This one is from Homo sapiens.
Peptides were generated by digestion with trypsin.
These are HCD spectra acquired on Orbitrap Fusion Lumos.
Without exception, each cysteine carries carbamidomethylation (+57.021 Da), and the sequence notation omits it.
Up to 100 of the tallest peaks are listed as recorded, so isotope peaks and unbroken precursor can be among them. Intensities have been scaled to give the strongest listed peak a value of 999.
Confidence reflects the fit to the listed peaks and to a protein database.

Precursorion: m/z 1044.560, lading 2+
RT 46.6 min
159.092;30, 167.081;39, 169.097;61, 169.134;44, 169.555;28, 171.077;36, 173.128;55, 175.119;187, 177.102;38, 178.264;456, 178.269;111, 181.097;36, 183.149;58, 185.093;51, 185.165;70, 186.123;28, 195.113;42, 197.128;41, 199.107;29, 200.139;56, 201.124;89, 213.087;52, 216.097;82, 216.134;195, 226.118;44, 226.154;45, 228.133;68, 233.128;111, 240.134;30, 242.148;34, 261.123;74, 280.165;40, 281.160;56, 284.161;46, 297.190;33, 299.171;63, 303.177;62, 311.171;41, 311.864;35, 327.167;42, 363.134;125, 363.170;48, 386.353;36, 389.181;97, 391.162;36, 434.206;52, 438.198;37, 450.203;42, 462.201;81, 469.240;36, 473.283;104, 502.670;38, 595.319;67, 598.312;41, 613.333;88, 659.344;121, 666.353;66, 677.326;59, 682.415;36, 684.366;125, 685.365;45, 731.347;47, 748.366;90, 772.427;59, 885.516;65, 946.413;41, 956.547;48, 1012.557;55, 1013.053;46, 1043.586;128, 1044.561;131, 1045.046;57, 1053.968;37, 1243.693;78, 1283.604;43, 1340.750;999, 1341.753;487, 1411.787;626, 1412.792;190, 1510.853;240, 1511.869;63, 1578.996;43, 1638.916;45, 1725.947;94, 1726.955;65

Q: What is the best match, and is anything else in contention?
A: SKM(ox)SQVAPSLSALIGEAVGAR (99%)

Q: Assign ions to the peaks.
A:
167.08 internal-PS-H2O
169.10 internal-AP
173.13 internal-SL-CO
175.12 y1
185.09 internal-PS
199.11 b2-NH3
200.14 internal-QV-CO
201.12 internal-SL
216.10 internal-SQ
216.13 b2
228.13 internal-QV
299.17 b3-CH4SO
303.18 y3
363.13 internal-M(ox)SQ
363.17 b3
450.20 b4
462.20 internal-M(ox)SQV
473.28 y5
613.33 b6-CH4SO
659.34 y7
677.33 b6
684.37 b7-CH4SO
685.37 b7-CH4SO 13C
731.35 b7-NH3
748.37 b7
772.43 y8
885.52 y9
956.55 y10
1012.56 p-CH4SO++
1013.05 p-CH4SO++ 13C
1044.56 p++
1243.69 y13
1340.75 y14
1341.75 y14 13C
1411.79 y15
1412.79 y15 13C
1510.85 y16
1511.87 y16 13C
1638.92 y17
1725.95 y18
1726.96 y18 13C

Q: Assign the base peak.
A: mz=1340.750; ion=y14; description=the last 14 residues (PSLSALIGEAVGAR), charge 1+

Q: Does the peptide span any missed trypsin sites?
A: Missed sites: 1, after K2.

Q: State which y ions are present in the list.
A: y1, y3, y5, y7, y8, y9, y10, y13, y14, y15, y16, y17 and y18.

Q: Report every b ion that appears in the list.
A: b2, b3, b4, b6 and b7.